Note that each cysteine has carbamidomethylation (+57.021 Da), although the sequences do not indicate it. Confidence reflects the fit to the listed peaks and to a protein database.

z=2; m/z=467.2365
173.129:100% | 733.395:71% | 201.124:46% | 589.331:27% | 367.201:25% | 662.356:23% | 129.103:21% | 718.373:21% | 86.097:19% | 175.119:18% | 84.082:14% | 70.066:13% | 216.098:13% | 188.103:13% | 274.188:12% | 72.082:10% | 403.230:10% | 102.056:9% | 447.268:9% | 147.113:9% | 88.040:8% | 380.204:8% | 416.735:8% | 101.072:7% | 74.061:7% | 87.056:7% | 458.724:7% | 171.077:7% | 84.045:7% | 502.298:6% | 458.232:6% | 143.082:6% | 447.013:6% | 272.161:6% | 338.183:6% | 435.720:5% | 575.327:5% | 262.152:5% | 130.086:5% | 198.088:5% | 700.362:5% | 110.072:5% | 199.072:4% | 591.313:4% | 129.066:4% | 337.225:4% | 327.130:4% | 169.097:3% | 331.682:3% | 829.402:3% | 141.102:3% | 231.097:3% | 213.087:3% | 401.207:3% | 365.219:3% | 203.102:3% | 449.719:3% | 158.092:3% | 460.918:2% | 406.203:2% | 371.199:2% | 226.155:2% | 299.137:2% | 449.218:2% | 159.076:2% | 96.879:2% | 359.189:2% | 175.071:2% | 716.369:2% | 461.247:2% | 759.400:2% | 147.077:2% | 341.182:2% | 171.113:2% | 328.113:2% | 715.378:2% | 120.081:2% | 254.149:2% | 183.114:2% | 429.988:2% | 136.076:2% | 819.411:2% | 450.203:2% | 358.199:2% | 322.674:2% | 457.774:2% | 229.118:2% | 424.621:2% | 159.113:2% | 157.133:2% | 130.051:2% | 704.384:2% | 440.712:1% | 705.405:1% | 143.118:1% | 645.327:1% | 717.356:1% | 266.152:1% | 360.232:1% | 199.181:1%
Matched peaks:
175.12  y1+ +R
274.19  y2+ +V
403.23  y3+ +E
502.30  y4+ +V
589.33  y5+ +S
718.37  y6+ +E
216.10  b2+ +NT
158.09  y1-NH3+
700.36  y6-H2O+
401.21  y7-H2O++
198.09  b2-H2O+
199.07  b2-NH3+
327.13  b3-H2O+
328.11  b3-NH3+
87.06  a1+
188.10  a2+
458.23  parent-H2O++
458.72  parent-NH3++
72.08  V immonium
74.06  T immonium
84.05  E-H2O immonium
102.06  E immonium
Suggested sequence: NTESVEVR (firm)
Mods: none
Chemical formula: C37H64N12O16
Monoisotopic mass: 932.4563 Da
Precursor mass error: +2.3 ppm
Intensity explained: 27%
From protein: Coatomer subunit alpha (COP1, P53622)
Position in protein: 434-441
Species: Saccharomyces cerevisiae

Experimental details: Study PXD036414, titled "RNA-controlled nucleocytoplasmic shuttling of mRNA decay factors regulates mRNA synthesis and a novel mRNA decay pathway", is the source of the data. Sample species: Saccharomyces cerevisiae. The sample: treatment: anti-FLAG pull-down (bait Xrn1-FLAG); extract: SDS-PAGE in-gel tryptic digest. Proteolytic enzyme: trypsin. Acquisition details: instrument Q Exactive, fragmentation HCD.